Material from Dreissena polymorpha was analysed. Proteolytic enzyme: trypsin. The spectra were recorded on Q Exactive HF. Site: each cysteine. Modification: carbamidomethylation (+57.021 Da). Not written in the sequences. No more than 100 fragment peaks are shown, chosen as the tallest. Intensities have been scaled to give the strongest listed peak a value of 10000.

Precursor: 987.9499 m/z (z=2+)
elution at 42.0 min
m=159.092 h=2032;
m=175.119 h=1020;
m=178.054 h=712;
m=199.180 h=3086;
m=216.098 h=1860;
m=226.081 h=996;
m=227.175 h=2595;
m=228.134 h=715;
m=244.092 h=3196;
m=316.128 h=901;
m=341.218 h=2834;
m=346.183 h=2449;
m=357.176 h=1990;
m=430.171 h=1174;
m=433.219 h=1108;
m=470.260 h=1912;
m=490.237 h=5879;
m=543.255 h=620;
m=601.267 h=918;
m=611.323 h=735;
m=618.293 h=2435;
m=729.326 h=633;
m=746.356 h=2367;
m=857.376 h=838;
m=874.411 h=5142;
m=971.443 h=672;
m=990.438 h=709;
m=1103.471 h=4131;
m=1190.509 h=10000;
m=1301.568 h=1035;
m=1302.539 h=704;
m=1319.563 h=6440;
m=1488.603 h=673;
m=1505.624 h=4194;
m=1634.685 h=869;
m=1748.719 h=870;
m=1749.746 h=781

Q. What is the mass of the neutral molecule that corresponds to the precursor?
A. A neutral mass of 1973.885 Da follows from (m/z − 1.00728) × 2.

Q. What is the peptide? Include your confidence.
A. {"ILNEWESNDQQQGSGGGR": "99%"}

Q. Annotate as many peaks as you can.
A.
1190.509,y12
1319.563,y13
490.237,y6
874.411,y9
1505.624,y14
1103.471,y11
244.092,internal NE
199.180,a2
341.218,b3
227.175,b2
346.183,y4
618.293,y7
746.356,y8
159.092,imm W
357.176,internal LNE
470.260,b4
216.098,internal NE-CO
430.171,internal NEW
433.219,y5
175.119,y1
226.081,internal NE-H2O
601.267,y7-NH3
316.128,internal EW
1748.719,y16
1634.685,y15
857.376,y9-NH3
228.134,internal LN
1302.539,y13-NH3
1488.603,y14-NH3
729.326,y8-NH3
543.255,internal LNEW